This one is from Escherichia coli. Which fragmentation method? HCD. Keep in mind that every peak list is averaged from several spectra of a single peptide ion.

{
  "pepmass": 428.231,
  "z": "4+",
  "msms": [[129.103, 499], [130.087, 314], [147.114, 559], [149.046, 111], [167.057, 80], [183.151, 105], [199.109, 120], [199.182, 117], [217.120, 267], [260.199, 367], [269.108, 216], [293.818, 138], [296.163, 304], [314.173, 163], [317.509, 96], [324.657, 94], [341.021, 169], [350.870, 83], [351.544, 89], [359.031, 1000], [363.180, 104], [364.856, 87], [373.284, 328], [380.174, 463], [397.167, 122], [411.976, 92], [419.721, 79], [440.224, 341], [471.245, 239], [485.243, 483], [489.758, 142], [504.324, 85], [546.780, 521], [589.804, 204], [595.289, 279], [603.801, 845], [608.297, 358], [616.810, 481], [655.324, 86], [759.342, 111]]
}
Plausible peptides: {"HRHRYEVNNMLLK": 0.99}
Modifications: none
Molecular formula: C74H120N26O19S
Theoretical neutral mass: 1708.8944 Da
From protein: CTP synthase (pyrG, P0A7E5)
Protein positions: 467-479
Organism: Escherichia coli
Residues the ladder does not order: H1-E6
Fragment annotation:
ion	m/z
y1-H2O	129.10
y1-NH3	130.09
y1	147.11
y2	260.20
b6+++	293.82
b8+++	364.86
y3	373.28
b6++	440.22
b7++	489.76
y4	504.32
b8++	546.78
b9-NH3++	595.29
b9++	603.80